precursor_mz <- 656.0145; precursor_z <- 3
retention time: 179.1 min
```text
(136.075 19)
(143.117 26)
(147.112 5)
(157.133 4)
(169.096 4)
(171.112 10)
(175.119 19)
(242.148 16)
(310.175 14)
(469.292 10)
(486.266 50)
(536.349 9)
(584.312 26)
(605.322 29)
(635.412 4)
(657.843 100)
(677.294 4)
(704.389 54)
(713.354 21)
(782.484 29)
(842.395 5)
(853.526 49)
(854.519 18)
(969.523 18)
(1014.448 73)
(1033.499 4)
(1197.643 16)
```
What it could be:
  RIAQDEEDGVAFVILYK, probability 99%
PTMs: none; Calculated monoisotopic mass: 1965.0207 Da; Mass error: +0.5 ppm; Explained intensity: 47%; Bond coverage: 11 of 16; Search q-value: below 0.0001; Protein: Thymidylate synthase (thyA, Q88CN9); Location: 137-153; Protein's organism: Pseudomonas putida; Measured neutral mass: 1965.022 Da; Order not fixed by the main ion series: R1-Q4, D8-G9
Labelled peaks:
m/z 1014.448: b9
m/z 853.526: y7
m/z 782.484: y6
m/z 143.117: internal VA-CO
m/z 584.312: b5
m/z 713.354: b6
m/z 136.075: immonium Y
m/z 310.175: y2
m/z 171.112: internal VA
m/z 469.292: b4
m/z 536.349: y4
m/z 147.112: y1
m/z 842.395: b7
m/z 635.412: y5

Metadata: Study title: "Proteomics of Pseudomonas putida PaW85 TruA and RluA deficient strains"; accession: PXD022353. The sample originates from Pseudomonas putida KT2440. Experimental condition: strain: PaW85 (KT2440 isogenic); material: whole cells; genotype: rluA deletion; medium: M9 glucose + casamino acids; time: mid-log phase. Digest: trypsin. For these measurements the instrument was LTQ Orbitrap XL.